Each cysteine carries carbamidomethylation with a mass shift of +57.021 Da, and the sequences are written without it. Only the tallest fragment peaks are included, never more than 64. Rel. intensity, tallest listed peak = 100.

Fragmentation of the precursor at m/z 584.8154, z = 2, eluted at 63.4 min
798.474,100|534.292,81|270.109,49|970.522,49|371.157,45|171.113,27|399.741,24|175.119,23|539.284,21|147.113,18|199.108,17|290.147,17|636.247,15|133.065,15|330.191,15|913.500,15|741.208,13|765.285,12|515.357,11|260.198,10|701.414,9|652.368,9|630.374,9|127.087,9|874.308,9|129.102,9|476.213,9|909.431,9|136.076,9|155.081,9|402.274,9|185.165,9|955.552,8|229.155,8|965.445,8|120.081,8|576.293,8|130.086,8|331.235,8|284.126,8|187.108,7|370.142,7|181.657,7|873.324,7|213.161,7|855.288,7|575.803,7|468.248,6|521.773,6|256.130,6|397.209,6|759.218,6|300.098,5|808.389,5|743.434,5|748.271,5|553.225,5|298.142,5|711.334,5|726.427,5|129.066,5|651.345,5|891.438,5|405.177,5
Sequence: TPGDPADIAAIK
Confidence: 0.99
Modifications: none | Chemical formula: C51H85N13O18 | Precursor error: +2.3 ppm | Matched intensity: 64% | Protein: Conserved protein (Rv0310c, O07237) | Position in protein: 8-19 | Species: Mycobacterium tuberculosis | Observed mass: 1167.616 Da | Cleavage: one end was not made by the enzyme
Peak annotations: 127.087 internal PG-CO, 129.102 y1-H2O+, 130.086 y1-NH3+, 147.113 y1+, 155.081 internal PG, 171.113 a2+, 199.108 b2+, 256.130 b3+, 260.198 y2+, 270.109 internal PGD, 284.126 internal DPA, 331.235 y3+, 371.157 b4+, 397.209 internal PADI, 399.741 y8++, 402.274 y4+, 468.248 internal PADIA, 515.357 y5+, 534.292 y11++, 539.284 internal PADIAA, 553.225 internal PGDPAD, 701.414 y7+, 798.474 y8+, 909.431 b10+, 913.500 y9+, 970.522 y10+

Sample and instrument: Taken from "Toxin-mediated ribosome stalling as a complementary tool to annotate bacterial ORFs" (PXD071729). The sample comes from Mycobacterium tuberculosis H37Rv. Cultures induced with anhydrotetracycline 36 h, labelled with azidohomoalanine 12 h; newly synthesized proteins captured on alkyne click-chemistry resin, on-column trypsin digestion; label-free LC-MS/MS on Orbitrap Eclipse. The digest was prepared with trypsin. The mass spectrometer was Orbitrap Eclipse.